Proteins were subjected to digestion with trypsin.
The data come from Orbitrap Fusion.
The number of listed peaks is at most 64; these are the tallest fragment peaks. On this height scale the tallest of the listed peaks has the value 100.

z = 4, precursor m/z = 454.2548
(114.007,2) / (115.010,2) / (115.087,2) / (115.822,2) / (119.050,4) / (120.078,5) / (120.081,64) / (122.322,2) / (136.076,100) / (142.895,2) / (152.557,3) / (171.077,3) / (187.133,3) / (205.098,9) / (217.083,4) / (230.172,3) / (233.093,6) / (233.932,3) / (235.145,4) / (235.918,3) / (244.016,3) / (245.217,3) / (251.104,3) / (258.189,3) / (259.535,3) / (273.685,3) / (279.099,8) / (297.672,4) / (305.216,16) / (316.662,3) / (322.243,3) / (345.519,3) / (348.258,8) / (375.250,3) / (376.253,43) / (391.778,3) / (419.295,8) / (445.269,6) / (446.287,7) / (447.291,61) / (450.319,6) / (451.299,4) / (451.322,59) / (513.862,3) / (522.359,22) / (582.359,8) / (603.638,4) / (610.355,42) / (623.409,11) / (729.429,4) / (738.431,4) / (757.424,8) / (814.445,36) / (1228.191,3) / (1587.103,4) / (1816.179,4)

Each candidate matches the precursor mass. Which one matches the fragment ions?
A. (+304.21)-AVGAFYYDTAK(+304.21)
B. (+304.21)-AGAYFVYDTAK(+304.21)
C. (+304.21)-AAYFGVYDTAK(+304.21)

C

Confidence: high, 99%
Fragment matches:
  136.076 Y immonium
  120.081 F immonium
  447.291 b2
  451.322 y1
  376.253 b1
  610.355 b3
  814.445 b5
  522.359 y2
  305.216 intact tag
  623.409 y3
  205.098 int. FG
  582.359 a3
  757.424 b4
  279.099 int. YD
  348.258 a1
  419.295 a2
  729.429 a4
  217.083 int. DT
  738.431 y4
  251.104 int. YD-CO